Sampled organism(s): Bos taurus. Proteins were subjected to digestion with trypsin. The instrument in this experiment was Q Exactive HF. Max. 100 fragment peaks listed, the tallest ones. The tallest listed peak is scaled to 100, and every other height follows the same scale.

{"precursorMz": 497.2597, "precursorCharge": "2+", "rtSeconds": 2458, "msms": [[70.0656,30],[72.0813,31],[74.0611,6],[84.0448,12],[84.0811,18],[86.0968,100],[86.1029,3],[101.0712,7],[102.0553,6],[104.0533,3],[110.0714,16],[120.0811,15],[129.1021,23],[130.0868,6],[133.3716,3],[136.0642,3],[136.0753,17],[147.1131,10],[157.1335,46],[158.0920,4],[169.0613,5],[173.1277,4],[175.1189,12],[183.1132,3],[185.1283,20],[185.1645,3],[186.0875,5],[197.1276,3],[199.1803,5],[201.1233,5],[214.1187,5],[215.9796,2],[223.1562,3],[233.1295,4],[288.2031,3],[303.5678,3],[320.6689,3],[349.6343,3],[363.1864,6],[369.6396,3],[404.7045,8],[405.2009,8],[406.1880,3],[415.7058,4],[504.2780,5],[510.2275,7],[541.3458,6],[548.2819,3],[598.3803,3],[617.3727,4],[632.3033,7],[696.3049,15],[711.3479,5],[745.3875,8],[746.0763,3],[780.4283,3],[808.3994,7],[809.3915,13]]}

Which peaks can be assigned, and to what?
86.10 [immonium L/I]; 157.13 [a2+]; 129.10 [y1-H2O+]; 185.13 [b2+]; 84.08 [immonium K-NH3]; 696.30 [y5+]; 809.39 [y6+]; 84.04 [immonium E-H2O]; 147.11 [y1+]; 745.39 [y6-CH4SO+]; 405.20 [y6++]; 510.23 [y4+]; 632.30 [y5-CH4SO+]; 102.06 [immonium E]; 130.09 [y1-NH3+]; 363.19 [y3+]; 104.05 [immonium M]

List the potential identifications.
AIIWM[Oxidation]SEK
P(correct): 0.98
Other possibilities: none found